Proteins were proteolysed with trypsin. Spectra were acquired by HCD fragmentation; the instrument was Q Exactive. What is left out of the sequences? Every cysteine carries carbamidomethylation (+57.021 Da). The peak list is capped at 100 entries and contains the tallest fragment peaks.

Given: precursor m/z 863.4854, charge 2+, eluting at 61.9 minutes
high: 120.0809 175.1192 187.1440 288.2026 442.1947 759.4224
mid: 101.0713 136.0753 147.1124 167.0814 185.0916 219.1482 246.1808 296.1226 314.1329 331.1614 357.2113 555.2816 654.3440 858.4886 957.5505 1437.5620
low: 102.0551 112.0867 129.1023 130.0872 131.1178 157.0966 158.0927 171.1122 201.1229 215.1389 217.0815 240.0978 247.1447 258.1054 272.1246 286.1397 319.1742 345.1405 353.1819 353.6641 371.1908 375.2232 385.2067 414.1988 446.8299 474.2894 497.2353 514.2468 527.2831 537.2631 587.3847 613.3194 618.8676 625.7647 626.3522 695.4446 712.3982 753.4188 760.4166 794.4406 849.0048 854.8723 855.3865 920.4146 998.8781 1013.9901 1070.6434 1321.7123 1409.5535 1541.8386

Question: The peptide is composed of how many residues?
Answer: It has 16 residues.

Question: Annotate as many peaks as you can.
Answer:
  147.11 y1
  246.18 y2
  375.22 y3
  474.29 y4
  759.42 y7
  858.49 y8
  957.55 y9
  1070.64 y10
  215.14 b2
  129.10 y1-H2O
  130.09 y1-NH3
  357.21 y3-H2O
  187.14 a2
  272.12 internal-VGD
  286.14 internal-GDI
  296.12 internal-PSE-H2O
  314.13 internal-PSE
  345.14 internal-SEQ
  353.18 internal-EQL-H2O
  371.19 internal-EQL
  385.21 internal-VGDI
  442.19 internal-PSEQ
  654.34 internal-PSEQLV
  101.07 Imm-Q
  102.06 Imm-E

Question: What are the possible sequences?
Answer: TIPSEQLVVGDIVEVK
Conf.: high, 99%